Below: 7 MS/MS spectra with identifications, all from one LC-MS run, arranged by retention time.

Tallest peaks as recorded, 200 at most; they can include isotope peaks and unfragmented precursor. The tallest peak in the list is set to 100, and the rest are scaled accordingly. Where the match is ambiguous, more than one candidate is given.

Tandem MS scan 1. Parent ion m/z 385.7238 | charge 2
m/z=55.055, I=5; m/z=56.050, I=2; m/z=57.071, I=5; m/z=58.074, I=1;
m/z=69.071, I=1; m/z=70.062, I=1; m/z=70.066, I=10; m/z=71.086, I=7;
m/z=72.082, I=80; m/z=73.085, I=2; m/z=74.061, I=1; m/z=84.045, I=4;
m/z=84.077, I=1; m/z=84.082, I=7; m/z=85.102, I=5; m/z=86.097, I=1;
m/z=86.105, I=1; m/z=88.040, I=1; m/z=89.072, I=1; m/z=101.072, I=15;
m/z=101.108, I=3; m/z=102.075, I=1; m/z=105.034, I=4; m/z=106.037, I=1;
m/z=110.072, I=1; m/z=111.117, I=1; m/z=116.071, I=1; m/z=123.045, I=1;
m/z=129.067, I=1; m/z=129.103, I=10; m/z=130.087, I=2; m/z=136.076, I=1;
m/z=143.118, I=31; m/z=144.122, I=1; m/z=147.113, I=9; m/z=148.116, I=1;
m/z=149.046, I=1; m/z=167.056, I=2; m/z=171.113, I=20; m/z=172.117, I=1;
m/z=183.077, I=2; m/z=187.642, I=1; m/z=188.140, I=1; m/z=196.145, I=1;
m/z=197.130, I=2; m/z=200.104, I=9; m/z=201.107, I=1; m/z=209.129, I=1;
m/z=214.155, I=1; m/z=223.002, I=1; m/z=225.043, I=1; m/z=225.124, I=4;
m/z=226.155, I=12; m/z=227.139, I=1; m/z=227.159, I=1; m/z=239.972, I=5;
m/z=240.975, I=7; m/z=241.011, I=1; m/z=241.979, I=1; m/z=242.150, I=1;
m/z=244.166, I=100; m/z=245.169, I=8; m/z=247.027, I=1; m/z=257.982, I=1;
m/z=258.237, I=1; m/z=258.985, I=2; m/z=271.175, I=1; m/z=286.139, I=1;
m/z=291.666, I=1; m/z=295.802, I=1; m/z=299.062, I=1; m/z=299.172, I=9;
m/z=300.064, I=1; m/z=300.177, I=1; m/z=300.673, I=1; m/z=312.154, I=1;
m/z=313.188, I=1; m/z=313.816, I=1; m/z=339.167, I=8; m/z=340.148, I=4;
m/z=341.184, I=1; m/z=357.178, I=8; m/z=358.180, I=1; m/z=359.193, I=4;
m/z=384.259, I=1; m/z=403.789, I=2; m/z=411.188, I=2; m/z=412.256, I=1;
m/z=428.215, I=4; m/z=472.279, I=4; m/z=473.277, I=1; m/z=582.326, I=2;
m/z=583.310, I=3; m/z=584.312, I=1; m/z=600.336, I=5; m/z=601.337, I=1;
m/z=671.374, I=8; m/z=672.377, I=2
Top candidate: VAQIDPK
Estimated probability: 99%
Labelled peaks:
70.066,imm P
72.082,imm V
73.085,imm V 13C
84.045,imm Q-NH3
84.082,imm K-NH3
86.097,imm L/I
88.040,imm D
101.072,imm Q
101.108,imm K
102.075,imm Q 13C
129.103,y1-H2O
130.087,y1-NH3
143.118,a2
144.122,a2 13C
147.113,y1
148.116,y1 13C
171.113,b2
172.117,b2 13C
200.104,internal-AQ
201.107,internal-AQ 13C
214.155,internal-QI-CO
226.155,y2-H2O
227.139,y2-NH3
227.159,y2-H2O 13C
242.150,internal-QI
244.166,y2
245.169,y2 13C
271.175,a3
291.666,y5-H2O²⁺
299.172,b3
300.177,b3 13C
300.673,y5²⁺
313.188,internal-AQI
341.184,y3-H2O
357.178,internal-QID
358.180,internal-QID 13C
359.193,y3
384.259,a4
412.256,b4
428.215,internal-AQID
472.279,y4
582.326,y5-H2O
583.310,y5-NH3
584.312,y5-NH3 13C
600.336,y5
601.337,y5 13C
671.374,y6
672.377,y6 13C

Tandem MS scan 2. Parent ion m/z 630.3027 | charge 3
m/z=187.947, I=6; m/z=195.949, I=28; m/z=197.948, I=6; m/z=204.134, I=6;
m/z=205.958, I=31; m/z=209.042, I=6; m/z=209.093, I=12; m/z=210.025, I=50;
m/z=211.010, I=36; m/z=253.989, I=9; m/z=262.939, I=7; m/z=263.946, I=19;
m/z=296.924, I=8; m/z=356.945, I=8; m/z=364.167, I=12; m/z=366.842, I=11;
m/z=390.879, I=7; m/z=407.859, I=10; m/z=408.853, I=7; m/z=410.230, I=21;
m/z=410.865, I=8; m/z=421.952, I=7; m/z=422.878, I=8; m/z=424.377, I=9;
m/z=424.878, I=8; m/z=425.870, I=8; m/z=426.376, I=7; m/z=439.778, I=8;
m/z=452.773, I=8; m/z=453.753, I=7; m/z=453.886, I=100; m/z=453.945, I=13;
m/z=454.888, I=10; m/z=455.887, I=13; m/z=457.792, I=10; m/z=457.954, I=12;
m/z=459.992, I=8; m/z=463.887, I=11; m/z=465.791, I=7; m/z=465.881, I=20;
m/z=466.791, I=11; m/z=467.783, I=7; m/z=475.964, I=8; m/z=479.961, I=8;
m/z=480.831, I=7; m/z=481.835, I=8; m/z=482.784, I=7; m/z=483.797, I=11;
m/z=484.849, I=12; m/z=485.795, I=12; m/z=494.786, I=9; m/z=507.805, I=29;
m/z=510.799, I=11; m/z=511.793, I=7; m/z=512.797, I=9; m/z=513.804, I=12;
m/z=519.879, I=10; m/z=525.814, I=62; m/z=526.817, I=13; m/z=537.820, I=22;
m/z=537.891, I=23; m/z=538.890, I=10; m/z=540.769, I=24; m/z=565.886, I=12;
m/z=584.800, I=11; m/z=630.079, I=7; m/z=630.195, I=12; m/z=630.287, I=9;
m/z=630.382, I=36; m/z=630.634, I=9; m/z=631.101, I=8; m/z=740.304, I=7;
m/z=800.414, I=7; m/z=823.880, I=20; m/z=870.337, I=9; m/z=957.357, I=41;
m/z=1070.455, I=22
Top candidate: NKKDVPHISMSC(cam)GAC(cam)GK
Estimated probability: 90%
Labelled peaks:
204.134,y2
364.167,y3
410.230,b7²⁺
823.880,y15²⁺
870.337,y8
957.357,y9
1070.455,y10

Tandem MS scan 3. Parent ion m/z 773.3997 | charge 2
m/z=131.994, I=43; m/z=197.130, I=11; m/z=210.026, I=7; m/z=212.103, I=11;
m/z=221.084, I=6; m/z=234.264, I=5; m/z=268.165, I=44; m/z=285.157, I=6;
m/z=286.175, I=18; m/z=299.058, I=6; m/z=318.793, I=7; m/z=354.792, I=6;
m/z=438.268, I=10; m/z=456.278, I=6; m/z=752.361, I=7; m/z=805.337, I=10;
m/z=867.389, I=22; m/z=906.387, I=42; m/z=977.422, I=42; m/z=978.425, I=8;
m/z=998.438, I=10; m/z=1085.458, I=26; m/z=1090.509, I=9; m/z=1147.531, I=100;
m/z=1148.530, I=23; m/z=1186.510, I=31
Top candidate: LTAIGLATNENGESR
Estimated probability: 90%
Labelled peaks:
197.130,b2-H2O
268.165,b3-H2O
286.175,b3
438.268,b5-H2O
456.278,b5
805.337,y7
906.387,y8
977.422,y9
978.425,y9 13C
1090.509,y10
1147.531,y11
1148.530,y11 13C
Likely also present: ATGMTSMDNYVNSR, charge 2, m/z 773.84; its peaks: y6 752.361, y7 867.389, y8 998.438, y9 1085.458, y10 1186.510

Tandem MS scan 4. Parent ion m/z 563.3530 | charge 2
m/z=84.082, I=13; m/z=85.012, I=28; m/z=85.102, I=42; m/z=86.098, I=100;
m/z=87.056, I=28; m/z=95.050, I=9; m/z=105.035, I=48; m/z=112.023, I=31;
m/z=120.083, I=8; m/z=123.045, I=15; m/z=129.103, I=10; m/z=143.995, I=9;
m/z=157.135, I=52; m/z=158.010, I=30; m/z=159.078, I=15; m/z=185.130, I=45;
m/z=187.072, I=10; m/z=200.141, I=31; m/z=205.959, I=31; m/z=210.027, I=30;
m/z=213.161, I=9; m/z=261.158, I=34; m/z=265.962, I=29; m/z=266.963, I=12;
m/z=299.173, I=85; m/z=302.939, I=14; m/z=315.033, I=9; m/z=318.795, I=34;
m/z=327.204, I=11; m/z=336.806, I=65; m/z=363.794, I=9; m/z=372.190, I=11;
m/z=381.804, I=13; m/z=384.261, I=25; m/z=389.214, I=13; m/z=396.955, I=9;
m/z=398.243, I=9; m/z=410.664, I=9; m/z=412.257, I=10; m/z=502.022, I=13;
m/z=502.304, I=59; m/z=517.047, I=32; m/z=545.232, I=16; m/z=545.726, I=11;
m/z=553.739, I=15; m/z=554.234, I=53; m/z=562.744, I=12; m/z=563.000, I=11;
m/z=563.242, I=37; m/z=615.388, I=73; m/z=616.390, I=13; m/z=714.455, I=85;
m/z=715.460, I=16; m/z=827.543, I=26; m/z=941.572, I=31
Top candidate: LANLVILQNK
Estimated probability: 99%
Labelled peaks:
84.082,imm K-NH3
86.098,imm L/I
87.056,imm N
129.103,y1-H2O
157.135,a2
185.130,b2
213.161,internal-LV
261.158,y2
299.173,b3
327.204,internal-NLV
372.190,y3-NH3
384.261,a4
389.214,y3
398.243,internal-ANLV
412.257,b4
502.304,y4
615.388,y5
616.390,y5 13C
714.455,y6
715.460,y6 13C
827.543,y7
941.572,y8

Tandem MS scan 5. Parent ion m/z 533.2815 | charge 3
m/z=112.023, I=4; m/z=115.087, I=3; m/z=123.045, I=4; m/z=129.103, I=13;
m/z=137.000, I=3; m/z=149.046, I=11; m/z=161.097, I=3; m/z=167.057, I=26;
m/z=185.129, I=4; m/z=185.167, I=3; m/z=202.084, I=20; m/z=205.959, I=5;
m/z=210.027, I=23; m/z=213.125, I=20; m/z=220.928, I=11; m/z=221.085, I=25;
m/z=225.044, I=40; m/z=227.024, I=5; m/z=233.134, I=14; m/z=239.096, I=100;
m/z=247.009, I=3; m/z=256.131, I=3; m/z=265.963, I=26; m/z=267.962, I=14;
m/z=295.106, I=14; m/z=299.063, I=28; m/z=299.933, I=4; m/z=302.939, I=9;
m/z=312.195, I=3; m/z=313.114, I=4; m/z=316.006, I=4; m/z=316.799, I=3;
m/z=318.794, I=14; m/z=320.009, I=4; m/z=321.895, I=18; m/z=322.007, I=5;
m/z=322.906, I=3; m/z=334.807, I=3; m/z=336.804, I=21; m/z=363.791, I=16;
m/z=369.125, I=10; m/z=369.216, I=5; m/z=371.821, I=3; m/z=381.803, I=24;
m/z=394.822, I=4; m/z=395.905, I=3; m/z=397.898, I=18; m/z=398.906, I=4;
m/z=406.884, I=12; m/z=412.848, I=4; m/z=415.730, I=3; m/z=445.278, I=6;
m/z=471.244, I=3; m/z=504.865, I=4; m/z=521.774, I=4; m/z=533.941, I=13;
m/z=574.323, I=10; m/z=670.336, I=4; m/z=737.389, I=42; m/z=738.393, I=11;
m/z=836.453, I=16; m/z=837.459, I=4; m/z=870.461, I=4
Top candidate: SNVIAATATVAEWHK
Estimated probability: 90%
Labelled peaks:
129.103,y1-H2O
202.084,b2
471.244,y8²⁺
521.774,y9²⁺
670.336,y5
870.461,y7

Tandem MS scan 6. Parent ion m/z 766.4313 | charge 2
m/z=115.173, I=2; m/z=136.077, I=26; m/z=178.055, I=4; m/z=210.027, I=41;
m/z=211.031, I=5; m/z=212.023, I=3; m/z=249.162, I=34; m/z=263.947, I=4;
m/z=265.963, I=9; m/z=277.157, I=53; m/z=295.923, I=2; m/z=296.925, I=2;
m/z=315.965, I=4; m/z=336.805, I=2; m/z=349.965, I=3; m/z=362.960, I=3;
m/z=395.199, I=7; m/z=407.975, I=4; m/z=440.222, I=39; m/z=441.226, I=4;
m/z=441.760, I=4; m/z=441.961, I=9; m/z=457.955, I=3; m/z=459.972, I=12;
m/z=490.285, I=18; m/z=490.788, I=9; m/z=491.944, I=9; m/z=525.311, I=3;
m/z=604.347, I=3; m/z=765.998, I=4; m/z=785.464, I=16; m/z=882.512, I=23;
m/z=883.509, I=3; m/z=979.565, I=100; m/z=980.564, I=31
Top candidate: YIYLPPPGAALTQK
Estimated probability: 90%
Labelled peaks:
136.077,imm Y
249.162,a2
277.157,b2
440.222,b3
441.226,b3 13C
441.760,y9²⁺
490.285,y10²⁺
490.788,y10²⁺ 13C
785.464,y8
882.512,y9
883.509,y9 13C
979.565,y10
980.564,y10 13C

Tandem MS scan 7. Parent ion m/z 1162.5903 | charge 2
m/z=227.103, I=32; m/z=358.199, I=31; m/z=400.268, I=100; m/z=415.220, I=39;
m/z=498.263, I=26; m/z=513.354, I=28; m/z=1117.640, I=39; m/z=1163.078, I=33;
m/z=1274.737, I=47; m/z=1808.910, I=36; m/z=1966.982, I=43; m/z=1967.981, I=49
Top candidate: (ac)-TTIGTYNEEGVNVDLYIPRK
Estimated probability: 90%
Labelled peaks:
227.103,b2-H2O
358.199,b3
400.268,y3
415.220,b4
498.263,b5-H2O
513.354,y4
1117.640,y9
1808.910,y15
1966.982,y17
1967.981,y17 13C

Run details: The study's record names Leishmania tarentolae and Trypanosoma cruzi strain CL Brener. The study determines the cryo-EM structure of the 43S pre-initiation complex from Trypanosoma cruzi and compares features with mammals. Mass spectrometry identified the protein composition of purified initiation complexes, including a kinetoplastid-specific DDX60-like helicase. The enzyme used for digestion was trypsin. The mass spectrometer used for acquisition was Q Exactive.